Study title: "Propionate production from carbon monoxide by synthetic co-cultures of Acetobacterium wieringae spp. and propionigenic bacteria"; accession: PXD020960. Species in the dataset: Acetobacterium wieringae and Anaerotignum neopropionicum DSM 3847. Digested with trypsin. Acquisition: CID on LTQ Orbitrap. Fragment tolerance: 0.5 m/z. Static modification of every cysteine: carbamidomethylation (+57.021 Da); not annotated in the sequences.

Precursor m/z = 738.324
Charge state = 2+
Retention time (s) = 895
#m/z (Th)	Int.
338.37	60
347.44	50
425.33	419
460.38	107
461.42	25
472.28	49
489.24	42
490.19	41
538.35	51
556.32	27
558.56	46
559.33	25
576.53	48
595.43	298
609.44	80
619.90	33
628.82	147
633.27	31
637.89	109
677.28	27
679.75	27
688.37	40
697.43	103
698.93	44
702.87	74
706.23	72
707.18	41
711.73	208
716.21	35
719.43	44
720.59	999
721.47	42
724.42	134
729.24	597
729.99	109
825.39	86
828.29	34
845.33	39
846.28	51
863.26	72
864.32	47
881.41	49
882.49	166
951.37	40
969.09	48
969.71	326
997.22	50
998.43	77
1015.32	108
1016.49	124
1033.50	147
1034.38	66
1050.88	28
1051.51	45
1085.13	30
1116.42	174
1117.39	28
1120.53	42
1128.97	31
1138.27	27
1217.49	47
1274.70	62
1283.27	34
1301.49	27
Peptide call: SNGTM[Oxidation]SGTEGLSYR (99%)
Mods: oxidation on M5 | Elemental formula: C58H94N18O25S | Theoretical neutral mass: 1474.6358 Da | Explained intensity: 50% | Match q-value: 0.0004 | Protein: Clostridial hydrophobic W (FXB42_06730, A0A5D0WQQ7)
Identified fragments:
parent-H2O++ 729.24
y3 425.33
y9 969.71
y5 595.43
y10 1116.42
y8 882.49
y12-H2O++ 628.82
b11-H2O 1033.50
y6 724.42
y12++ 637.89
y7 825.39
y11++ 609.44
b11-H2O iso1 1034.38
y12 1274.70
y2 338.37
y4 538.35
b9 881.41
b11 1051.51
b5-H2O 489.24
b12-H2O 1120.53
b7-H2O 633.27
y10 iso1 1117.39
b13 1301.49